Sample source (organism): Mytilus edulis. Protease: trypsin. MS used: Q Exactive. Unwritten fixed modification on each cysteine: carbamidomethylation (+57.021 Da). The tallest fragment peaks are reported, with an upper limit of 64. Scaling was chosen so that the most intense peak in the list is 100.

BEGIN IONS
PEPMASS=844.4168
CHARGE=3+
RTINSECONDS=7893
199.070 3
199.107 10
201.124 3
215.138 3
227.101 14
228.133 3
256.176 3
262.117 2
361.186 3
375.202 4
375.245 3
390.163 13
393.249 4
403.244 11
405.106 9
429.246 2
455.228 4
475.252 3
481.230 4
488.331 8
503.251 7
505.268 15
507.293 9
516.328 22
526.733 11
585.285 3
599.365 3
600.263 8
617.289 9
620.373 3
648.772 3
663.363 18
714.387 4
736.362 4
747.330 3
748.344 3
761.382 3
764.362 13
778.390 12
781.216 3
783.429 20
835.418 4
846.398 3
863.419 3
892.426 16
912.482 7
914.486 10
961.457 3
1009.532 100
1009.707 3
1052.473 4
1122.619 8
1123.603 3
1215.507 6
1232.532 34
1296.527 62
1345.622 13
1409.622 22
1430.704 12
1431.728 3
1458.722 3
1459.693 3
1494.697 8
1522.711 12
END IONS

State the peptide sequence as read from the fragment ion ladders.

Precursor: m/z 844.4168; charge: 3+; neutral mass: 2530.229 Da.

y series read C-terminus first; origin at water plus a proton (19.018):
y? 393.249: +374.231 = a gap (residues unknown)
y? 507.293: +114.044 = N
y? 620.373: +113.080 = L/I
y? 783.429: +163.056 = Y
y? 912.482: +129.053 = E
y? 1009.532: +97.050 = P
y? 1122.619: +113.087 = L/I
The gap from the last y ion to the whole peptide (MH+) is 1408.62, which corresponds to a gap (residues unknown)

b ions in order from the N-terminus, measured from a proton (1.007):
b2 256.176: +255.169 = perhaps R + V (order unknown)
b3 403.244: +147.068 = F
b4 516.328: +113.084 = L/I
b5 663.363: +147.035 = M(+15.99)
b6 778.390: +115.027 = D
b7 892.426: +114.036 = N
b8 1052.473: +160.047 = C(+57.02)
b10 1296.527: +244.054 = perhaps D + E (order unknown)
b11 1409.622: +113.095 = L/I
b12 1522.711: +113.089 = L/I

Sequence with mass gaps: {255.169}FLM(ox)DNC{244.054}LLPEYLN{374.231}. Leu and Ile weigh the same, so both are written L.

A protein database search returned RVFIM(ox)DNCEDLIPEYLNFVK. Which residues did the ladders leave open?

255.169 = RV (calculated 255.170)
244.054 = ED (calculated 244.070)
374.231 = FVK (calculated 374.232)
Total: 2530.224 Da calculated, 2530.229 Da from the precursor.

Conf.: almost certain
Interpreted peaks: 199.107 -> int(PE-CO), 227.101 -> int(PE), 228.133 -> int(LN), 256.176 -> b2, 262.117 -> int(NF), 361.186 -> int(NFV), 375.202 -> int(LNF), 375.245 -> a3, 390.163 -> int(PEY), 393.249 -> y3, 403.244 -> b3, 405.106 -> int(CED), 488.331 -> a4, 503.251 -> int(IPEY), 505.268 -> y8 2+, 507.293 -> y4, 516.328 -> b4, 526.733 -> b8 2+, 599.365 -> b5-CH4SO, 617.289 -> int(PEYLN), 620.373 -> y5, 648.772 -> b10 2+, 663.363 -> b5, 714.387 -> b6-CH4SO, 764.362 -> int(PEYLNF), 778.390 -> b6, 783.429 -> y6, 892.426 -> b7, 912.482 -> y7, 1009.532 -> y8, 1052.473 -> b8, 1122.619 -> y9, 1232.532 -> b10-CH4SO, 1296.527 -> b10, 1345.622 -> b11-CH4SO, 1409.622 -> b11, 1494.697 -> a12, 1522.711 -> b12